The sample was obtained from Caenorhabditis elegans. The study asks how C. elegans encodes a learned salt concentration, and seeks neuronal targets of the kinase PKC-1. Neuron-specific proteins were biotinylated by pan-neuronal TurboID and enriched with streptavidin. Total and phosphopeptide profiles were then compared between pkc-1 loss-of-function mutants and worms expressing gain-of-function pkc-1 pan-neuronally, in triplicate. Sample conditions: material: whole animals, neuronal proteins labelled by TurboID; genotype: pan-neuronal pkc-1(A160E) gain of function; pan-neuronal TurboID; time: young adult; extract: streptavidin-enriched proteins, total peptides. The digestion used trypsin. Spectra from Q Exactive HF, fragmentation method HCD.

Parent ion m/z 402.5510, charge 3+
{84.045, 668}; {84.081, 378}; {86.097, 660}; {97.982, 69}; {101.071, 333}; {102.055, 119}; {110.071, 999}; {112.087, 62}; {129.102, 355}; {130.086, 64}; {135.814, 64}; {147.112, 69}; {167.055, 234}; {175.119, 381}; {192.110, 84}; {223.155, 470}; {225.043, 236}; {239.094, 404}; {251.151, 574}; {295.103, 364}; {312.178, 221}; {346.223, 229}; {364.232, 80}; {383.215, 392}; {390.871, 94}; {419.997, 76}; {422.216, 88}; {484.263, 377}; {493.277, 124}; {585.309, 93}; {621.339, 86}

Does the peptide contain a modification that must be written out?
Negative.

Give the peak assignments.
- y1, 175.12
- y2, 312.18
- y3, 383.22
- y3(2+), 192.11
- y4, 484.26
- y5, 585.31
- b2, 251.15
- b3, 364.23
- b4, 493.28
- b5, 621.34
- b3-18, 346.22
- a2, 223.16
- imm(E-18), 84.05
- imm(L/I), 86.10
- imm(Q), 101.07
- imm(E), 102.06
- imm(H), 110.07
- imm(R-17), 112.09

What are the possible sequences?
  HILEQTTAHR (99%)